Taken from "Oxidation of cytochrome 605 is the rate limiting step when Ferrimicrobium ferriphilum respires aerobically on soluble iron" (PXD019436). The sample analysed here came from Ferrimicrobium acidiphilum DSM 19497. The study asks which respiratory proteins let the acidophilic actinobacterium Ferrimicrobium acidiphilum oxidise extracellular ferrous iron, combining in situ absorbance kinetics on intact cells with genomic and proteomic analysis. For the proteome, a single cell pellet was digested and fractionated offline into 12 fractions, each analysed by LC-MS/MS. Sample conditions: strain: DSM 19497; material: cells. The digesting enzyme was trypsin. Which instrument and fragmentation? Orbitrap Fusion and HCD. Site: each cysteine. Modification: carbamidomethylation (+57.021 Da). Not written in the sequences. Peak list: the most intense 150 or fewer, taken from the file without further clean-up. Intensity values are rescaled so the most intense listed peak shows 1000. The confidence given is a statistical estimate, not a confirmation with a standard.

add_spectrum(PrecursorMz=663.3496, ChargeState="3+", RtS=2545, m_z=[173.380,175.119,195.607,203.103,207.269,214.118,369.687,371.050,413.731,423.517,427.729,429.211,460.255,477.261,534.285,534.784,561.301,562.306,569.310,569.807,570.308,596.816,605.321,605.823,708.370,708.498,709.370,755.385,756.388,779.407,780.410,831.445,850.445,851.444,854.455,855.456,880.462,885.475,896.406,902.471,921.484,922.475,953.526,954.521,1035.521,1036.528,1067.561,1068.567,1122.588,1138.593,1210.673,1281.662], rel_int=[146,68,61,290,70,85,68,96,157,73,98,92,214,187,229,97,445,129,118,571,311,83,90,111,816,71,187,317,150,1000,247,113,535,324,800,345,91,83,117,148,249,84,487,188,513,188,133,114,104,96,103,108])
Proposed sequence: SLRPDWVVNAAAFTAVDR, probability 0.99
Modifications: none; Formula: C89H138N26O26; Calculated mass: 1987.0276 Da; Precursor error: -0.3 ppm; Cleavages seen: 11 of 17; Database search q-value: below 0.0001; Protein: dTDP-4-dehydrorhamnose reductase (rfbD, A0A0D8FYH8); Residues: 54-71; Order not fixed by the main ion series: S1-D5, A15-D17
Annotated peaks:
175.119 y1
214.118 VN internal
369.687 b6-NH3(2+)
427.729 b7(2+)
460.255 y4
477.261 b8(2+)
534.285 b9(2+)
534.784 b9(2+)+i
561.301 y5
562.306 y5+i
569.310 b5
569.807 b10(2+)
570.308 b10(2+)+i
596.816 b11-NH3(2+)
605.321 b11(2+)
605.823 b11(2+)+i
708.370 y6
709.370 y6+i
755.385 b6
756.388 b6+i
779.407 y7
780.410 y7+i
850.445 y8
851.444 y8+i
854.455 b7
855.456 b7+i
885.475 y16-H2O(2+)
921.484 y9
953.526 b8
954.521 b8+i
1035.521 y10
1036.528 y10+i
1067.561 b9
1068.567 b9+i
1138.593 b10